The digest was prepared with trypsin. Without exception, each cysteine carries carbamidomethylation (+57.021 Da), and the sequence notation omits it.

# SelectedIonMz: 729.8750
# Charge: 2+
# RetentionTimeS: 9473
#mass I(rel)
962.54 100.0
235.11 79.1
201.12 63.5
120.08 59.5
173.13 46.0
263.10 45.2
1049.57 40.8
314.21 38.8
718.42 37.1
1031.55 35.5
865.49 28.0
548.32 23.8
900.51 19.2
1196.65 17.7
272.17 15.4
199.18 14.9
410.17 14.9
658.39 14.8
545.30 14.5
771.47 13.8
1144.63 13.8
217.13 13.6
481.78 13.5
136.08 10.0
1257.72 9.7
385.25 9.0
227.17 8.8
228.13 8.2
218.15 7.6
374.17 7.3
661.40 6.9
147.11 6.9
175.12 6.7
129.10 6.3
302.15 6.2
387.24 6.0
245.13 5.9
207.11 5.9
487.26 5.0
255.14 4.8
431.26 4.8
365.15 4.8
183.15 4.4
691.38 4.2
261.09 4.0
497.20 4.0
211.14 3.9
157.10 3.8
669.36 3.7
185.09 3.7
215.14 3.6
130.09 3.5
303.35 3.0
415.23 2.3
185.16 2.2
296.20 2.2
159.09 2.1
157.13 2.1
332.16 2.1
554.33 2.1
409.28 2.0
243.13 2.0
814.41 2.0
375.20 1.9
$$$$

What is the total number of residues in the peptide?
The peptide is 12 residues long.

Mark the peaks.
y1 +R 175.12 | y2 +P 272.17 | y3 +L 385.25 | y4 +Y 548.32 | y5 +I 661.40 | y6 +G 718.42 | y7 +F 865.49 | y8 +P 962.54 | y8 2+ 481.78 | y9 +S 1049.57 | y10 +F 1196.65 | b2 +DF 263.10 | b3 +F 410.17 | b4 +S 497.20 | y2-NH3 255.14 | a2 235.11 | internal SP-CO 157.10 | internal LP-CO 183.15 | internal SP 185.09 | internal LP 211.14 | internal PF-CO 217.13 | internal PF 245.13 | internal PFG 302.15 | internal FSP 332.16 | internal PFGI 415.23 | internal PFGIYL 691.38 | F immonium 120.08 | Y immonium 136.08

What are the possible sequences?
* DFFSPFGIYLPR | near certain, 99%